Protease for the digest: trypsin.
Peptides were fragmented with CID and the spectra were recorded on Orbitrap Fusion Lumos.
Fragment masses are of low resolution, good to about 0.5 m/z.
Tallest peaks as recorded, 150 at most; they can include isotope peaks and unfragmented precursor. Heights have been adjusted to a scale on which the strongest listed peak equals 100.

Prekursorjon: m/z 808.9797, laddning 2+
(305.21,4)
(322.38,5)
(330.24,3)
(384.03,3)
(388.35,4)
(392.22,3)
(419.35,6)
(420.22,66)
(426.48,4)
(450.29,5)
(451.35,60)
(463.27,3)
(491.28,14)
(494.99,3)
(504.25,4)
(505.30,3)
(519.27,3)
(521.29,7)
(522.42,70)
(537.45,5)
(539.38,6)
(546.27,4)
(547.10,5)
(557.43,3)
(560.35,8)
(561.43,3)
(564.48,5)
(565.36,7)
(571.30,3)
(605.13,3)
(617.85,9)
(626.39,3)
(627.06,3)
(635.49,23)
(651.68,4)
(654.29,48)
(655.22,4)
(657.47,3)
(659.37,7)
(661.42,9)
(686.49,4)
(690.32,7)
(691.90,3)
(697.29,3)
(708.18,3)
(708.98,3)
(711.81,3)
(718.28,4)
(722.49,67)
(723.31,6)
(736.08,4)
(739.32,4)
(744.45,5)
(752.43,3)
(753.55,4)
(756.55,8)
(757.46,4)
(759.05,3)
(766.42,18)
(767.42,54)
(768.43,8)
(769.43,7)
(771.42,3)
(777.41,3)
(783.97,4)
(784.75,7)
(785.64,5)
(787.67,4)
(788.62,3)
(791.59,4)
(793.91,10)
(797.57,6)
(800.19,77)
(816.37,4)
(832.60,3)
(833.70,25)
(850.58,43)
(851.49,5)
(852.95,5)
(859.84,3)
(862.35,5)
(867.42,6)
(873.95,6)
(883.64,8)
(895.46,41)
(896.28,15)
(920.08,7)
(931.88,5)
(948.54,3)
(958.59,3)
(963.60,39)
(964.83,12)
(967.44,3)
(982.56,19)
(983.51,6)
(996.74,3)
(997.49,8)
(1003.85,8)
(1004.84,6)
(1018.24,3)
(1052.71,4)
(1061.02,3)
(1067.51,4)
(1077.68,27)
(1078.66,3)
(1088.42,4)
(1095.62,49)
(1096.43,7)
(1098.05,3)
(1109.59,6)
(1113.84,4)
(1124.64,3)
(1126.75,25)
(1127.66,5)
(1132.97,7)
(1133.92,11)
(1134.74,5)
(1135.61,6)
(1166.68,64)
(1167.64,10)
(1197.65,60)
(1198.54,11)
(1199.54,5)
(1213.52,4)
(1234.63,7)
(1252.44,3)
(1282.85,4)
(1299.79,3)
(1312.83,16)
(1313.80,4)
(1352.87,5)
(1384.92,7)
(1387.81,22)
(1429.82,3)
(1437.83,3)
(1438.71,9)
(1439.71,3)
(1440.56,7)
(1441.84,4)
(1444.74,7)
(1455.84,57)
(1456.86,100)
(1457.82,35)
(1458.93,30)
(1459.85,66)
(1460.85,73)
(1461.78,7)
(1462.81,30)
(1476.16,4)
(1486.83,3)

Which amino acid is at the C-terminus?
K (lysine).

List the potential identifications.
(tmtpro)-DAYLQSLAK(tmtpro) [99%]

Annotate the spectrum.
y1 451.35; y2 522.42; y3 635.49; y4 722.49; y5 850.58; y6 963.60; y7 1126.75; y8 1197.65; b1 420.22; b2 491.28; b3 654.29; b4 767.42; b5 895.46; b6 982.56; b7 1095.62; b8 1166.68; y5-H2O 832.60; b7-H2O 1077.68; a1 392.22; a2 463.27; a3 626.39; p-H2O²⁺ 800.19; b3 isotope 655.22; y4 isotope 723.31; b4 isotope 768.43; y5 isotope 851.49; b5 isotope 896.28; b6 isotope 983.51; b7 isotope 1096.43; y7 isotope 1127.66; b8 isotope 1167.64; y8 isotope 1198.54

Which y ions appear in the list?
y1, y2, y3, y4, y5, y6, y7 and y8.

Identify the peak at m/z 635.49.
You are looking at y3 at m/z 635.49, which corresponds to the last 3 residues (LAK), charge 1+.

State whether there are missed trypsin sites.
Zero missed sites.

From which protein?
Surfeit locus protein 6 (SURF6, O75683), residues 8 to 16.